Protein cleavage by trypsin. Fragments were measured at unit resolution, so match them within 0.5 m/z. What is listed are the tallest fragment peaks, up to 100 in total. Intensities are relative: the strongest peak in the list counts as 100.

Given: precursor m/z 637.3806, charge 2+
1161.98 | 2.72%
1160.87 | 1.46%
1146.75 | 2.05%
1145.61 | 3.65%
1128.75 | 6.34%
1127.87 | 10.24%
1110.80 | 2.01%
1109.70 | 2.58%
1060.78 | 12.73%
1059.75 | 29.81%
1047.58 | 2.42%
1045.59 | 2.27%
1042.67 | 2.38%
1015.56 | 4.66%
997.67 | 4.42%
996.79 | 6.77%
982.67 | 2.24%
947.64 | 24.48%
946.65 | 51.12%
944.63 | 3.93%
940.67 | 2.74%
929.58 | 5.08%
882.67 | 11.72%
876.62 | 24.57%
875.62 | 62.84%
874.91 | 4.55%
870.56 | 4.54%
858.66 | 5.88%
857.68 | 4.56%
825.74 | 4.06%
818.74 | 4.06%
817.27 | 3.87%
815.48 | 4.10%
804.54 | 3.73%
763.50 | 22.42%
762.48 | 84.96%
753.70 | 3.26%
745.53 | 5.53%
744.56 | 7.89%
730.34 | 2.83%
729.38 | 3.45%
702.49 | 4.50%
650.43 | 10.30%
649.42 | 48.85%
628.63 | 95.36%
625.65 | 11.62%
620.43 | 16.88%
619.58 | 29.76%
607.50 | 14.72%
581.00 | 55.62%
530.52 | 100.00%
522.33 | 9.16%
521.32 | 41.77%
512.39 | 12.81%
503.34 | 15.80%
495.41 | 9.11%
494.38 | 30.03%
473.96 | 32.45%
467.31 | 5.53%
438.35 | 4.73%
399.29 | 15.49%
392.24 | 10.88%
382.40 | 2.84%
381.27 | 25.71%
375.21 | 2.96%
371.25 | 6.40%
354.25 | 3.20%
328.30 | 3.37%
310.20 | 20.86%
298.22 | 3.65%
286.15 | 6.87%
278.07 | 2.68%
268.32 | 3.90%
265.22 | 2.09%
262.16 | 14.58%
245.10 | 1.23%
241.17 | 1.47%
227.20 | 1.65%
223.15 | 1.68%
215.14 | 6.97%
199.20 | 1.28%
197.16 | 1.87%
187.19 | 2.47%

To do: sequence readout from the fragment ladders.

Neutral precursor mass: 1272.747 Da, from m/z 637.3806 at charge 2+.

Reading from the C-terminal end, the y series starts at water plus a proton (19.018):
y? 392.24: +373.22 = an open gap
y? 521.32: +129.08 = E
y? 649.42: +128.10 = K/Q
y? 762.48: +113.06 = L/I
y? 875.62: +113.14 = L/I
y? 946.65: +71.03 = A
y? 1059.75: +113.10 = L/I
MH+ - last y ion: 214.00 = a gap that may be D + V, or L/I + T (this step gives no order)

b series, N-terminal end first, starting from the mass of a proton (1.007):
b2 215.14: +214.13 = a gap that may be D + V, or L/I + T (this step gives no order)
b3 328.30: +113.16 = L/I
b4 399.29: +70.99 = A
b5 512.39: +113.10 = L/I
b6 625.65: +113.26 = L/I
b7 753.70: +128.05 = K/Q
b8 882.67: +128.97 = E
b9 996.79: +114.12 = N
b10 1127.87: +131.08 = M
Remaining mass between the last b ion and MH+ - H2O: 127.87 = K/Q

From these steps alone: <214.13>LALL(K/Q)ENM(K/Q). L is written for L/I.

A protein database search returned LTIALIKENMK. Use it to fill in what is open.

214.13: LT, 214.132 by calculation
The whole peptide comes to 1272.748 Da, against 1272.747 measured.

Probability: 0.99
Explained peaks: 530.52 = y9²⁺; 628.63 = parent-H2O²⁺; 762.48 = y6; 875.62 = y7; 581.00 = y10²⁺; 946.65 = y8; 649.42 = y5; 521.32 = y4; 473.96 = y8²⁺; 494.38 = b5-H2O; 1059.75 = y9; 381.27 = b4-H2O; 876.62 = y7 M+1; 947.64 = y8 M+1; 763.50 = y6 M+1; 310.20 = b3-H2O; 503.34 = y4-H2O; 399.29 = b4; 607.50 = b6-H2O; 512.39 = b5; 1060.78 = y9 M+1; 882.67 = b8; 625.65 = b6; 392.24 = y3; 650.43 = y5 M+1; 1127.87 = b10; 522.33 = y4 M+1; 495.41 = b5-H2O M+1; 744.56 = y6-H2O; 215.14 = b2; 996.79 = b9; 371.25 = a4; 1128.75 = b10 M+1; 929.58 = y8-NH3; 438.35 = y7²⁺; 997.67 = b9 M+1; 328.30 = b3; 753.70 = b7; 375.21 = y3-NH3; 382.40 = b4-H2O M+1; 1109.70 = b10-H2O; 187.19 = a2; 1042.67 = y9-NH3; 197.16 = b2-H2O